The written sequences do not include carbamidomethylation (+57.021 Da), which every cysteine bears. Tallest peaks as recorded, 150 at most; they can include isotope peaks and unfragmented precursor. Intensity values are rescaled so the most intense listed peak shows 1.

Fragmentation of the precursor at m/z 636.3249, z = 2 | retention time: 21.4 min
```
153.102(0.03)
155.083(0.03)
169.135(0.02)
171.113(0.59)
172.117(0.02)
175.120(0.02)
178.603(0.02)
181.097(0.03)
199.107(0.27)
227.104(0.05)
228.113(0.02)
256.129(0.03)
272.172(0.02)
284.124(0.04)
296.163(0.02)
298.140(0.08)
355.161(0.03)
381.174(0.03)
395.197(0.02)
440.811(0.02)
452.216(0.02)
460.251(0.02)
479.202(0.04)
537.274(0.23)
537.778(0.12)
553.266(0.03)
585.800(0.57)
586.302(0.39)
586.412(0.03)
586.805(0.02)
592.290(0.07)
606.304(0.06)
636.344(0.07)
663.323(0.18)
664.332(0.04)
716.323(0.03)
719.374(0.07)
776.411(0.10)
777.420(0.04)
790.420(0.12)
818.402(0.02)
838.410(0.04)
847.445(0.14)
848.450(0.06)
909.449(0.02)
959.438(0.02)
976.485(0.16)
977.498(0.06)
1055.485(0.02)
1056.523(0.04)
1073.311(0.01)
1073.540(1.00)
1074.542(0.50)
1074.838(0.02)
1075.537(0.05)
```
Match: no peptide assigned

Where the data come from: Taxon: Homo sapiens. Conditions of this sample: treatment: GSK3 beta + SAPK4 (MAPK13) + CK1 delta kinases. The enzyme used for digestion was trypsin. Spectra from Orbitrap Exploris 480, fragmentation method HCD.